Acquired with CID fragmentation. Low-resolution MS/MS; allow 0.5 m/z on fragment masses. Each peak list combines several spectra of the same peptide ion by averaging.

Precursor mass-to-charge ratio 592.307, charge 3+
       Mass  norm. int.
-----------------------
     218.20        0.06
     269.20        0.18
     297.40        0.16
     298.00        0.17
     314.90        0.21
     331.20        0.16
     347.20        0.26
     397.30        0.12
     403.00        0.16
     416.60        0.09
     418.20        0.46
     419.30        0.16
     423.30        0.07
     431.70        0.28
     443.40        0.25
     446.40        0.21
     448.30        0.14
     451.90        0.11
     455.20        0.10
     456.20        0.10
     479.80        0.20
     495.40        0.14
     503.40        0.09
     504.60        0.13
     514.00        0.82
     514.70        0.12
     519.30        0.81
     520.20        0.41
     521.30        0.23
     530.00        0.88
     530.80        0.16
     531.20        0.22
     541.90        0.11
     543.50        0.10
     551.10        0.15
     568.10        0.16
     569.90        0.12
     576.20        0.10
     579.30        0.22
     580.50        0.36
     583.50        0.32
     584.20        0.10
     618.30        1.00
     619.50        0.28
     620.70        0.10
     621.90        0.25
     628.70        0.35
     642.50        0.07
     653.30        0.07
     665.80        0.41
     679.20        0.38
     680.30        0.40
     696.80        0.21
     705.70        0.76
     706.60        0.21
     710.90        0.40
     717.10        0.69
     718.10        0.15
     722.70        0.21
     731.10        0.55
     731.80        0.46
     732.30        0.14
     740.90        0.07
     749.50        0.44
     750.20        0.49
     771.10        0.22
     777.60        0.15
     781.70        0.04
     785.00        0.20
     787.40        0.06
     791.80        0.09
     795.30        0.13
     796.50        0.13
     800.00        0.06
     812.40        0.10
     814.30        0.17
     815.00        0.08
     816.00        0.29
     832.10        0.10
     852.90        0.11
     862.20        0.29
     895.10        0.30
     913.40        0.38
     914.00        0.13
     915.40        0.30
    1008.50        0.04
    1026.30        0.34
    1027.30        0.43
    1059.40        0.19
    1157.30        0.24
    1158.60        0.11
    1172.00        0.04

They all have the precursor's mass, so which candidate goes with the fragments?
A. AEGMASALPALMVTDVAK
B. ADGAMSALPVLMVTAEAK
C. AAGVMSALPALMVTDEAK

Result: B, ADGAMSALPVLMVTAEAK. The matched b and y ions number 6 for A, 22 for B and 5 for C.

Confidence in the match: 99%
Fragment ions:
218.20	y(2)
314.90	b(4)
347.20	y(3)
418.20	y(4)
419.30	y(4) M+1
514.00	b(11)^2+
519.30	y(5)
530.00	y(10)^2+
579.30	b(12)^2+
618.30	y(6)
621.90	y(12)^2+
628.70	b(13)^2+
665.80	y(13)^2+
679.20	b(14)^2+
717.10	b(8)
718.10	b(8) M+1
731.10	y(14)^2+
749.50	y(7)
814.30	b(9)
815.00	b(17)^2+
913.40	b(10)
1008.50	b(11)-18
1026.30	b(11)